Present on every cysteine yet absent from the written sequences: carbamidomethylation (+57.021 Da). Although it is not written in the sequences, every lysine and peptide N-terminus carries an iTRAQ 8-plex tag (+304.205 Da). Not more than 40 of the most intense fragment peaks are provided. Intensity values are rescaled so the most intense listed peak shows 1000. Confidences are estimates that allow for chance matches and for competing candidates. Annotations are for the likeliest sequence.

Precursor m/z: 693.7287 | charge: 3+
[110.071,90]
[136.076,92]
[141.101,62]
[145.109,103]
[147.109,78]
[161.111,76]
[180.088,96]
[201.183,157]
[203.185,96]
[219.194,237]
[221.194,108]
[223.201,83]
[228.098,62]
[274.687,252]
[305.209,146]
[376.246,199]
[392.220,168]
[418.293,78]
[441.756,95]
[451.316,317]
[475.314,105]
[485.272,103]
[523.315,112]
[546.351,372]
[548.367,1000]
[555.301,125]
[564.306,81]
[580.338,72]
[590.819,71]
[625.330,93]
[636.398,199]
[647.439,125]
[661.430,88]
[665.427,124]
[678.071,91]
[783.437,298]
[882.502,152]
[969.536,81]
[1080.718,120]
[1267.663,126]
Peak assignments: y2++ 274.687; whole tag 305.209; b1 376.246; y1 451.316; b2 523.315; y2 548.367; y9-NH3++ 590.819; b3 636.398; y3 647.439; b4 783.437; b5 882.502; b6 969.536; b10-H2O 1267.663
Candidate peptides:
- AFIM[Oxidation]VSGTASFVPK - firm
Monoisotopic mass: 2078.1696 Da; Mass error: -2.5 ppm; Matched intensity: 50%; Cleavages seen: 9 of 13; Protein: Cyclic nucleotide-binding domain-containing protein (PTTT1_LOCUS48088, A0A8J9T5M9)

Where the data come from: Sample source (organism): Phaeodactylum tricornutum. The sample: material: cells. Proteolysis: trypsin. What were the spectra measured on? LTQ Orbitrap Velos.